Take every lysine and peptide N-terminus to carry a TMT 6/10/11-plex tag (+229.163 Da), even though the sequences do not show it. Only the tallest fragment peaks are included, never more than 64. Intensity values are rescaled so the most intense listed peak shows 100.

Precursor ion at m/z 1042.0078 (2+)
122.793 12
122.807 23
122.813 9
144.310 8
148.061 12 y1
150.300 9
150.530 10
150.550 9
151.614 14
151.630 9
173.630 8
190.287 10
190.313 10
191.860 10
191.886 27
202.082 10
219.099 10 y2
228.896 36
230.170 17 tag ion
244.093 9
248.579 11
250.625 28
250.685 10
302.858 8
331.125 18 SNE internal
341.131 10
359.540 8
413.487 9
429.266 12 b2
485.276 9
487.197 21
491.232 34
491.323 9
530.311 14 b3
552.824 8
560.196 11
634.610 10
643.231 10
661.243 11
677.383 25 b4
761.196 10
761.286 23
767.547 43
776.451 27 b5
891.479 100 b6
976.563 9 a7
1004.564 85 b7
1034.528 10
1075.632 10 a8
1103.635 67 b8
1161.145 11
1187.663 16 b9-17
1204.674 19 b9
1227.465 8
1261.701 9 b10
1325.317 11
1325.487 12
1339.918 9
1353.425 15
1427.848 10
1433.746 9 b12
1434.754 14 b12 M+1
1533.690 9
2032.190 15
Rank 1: AQTFVDIVTGGDSNETAE (almost certain)
Error: +2.6 ppm
Explained intensity: 44%
Backbone bonds with an ion: 12 of 17
Neutral mass: 2082.001 Da

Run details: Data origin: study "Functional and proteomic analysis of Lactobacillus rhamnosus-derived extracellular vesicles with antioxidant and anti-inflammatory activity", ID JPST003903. organism=Lacticaseibacillus rhamnosus. Sample conditions: strain: BS-Pro-8 (KCTC 15876BP); material: bacterial vesicles (extracellular vesicles and cell-derived vesicles, pooled); method: TMT 6-plex, nano-LC C18, Orbitrap Exploris 480; tmt channels: extracellular vesicles and cell-derived vesicles. Proteins were digested with trypsin. Frag. method: HCD.